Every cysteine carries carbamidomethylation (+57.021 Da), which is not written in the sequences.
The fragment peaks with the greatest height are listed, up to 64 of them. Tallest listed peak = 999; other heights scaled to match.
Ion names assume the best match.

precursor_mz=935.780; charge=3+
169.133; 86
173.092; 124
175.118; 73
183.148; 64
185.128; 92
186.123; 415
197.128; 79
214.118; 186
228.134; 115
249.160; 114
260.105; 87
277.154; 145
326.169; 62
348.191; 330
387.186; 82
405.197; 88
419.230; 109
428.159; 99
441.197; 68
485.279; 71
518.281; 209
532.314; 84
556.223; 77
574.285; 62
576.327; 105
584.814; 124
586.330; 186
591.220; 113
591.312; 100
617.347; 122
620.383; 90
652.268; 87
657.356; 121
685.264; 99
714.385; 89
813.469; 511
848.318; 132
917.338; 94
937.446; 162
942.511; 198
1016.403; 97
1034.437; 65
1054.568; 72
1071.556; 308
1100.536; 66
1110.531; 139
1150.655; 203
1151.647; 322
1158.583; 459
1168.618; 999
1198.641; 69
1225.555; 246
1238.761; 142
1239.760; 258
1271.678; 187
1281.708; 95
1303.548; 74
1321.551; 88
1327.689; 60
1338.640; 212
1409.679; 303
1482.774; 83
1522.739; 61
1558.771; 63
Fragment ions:
- y3 +EEK, 405.197
- y4 +L, 518.281
- y5 +V, 617.347
- y7 +PV, 813.469
- y8 +E, 942.511
- y9 +E, 1071.556
- y10 +S, 1158.583
- y11 +L, 1271.678
- y14 +GTE, 1558.771
- b2 +NV, 214.118
- y3-H2O, 387.186
- a2, 186.123
- int PID, 326.169
- int PIDD, 441.197
- int PIDDD, 556.223
- int PIDDDE, 685.264
Top candidate: NVPIDDDEYSVGTELSEEPVVLEEK, probability 90%
Monoisotopic mass: 2804.3127 Da | Share of listed intensity explained: 32% | Backbone bonds with an ion: 10 of 24 | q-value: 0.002 | Measured neutral mass: 2804.318 Da

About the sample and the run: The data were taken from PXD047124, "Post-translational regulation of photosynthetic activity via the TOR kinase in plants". Sample origin: Nicotiana benthamiana. Proteins were cut into peptides with trypsin. Spectra were acquired by HCD fragmentation; the instrument was Q Exactive.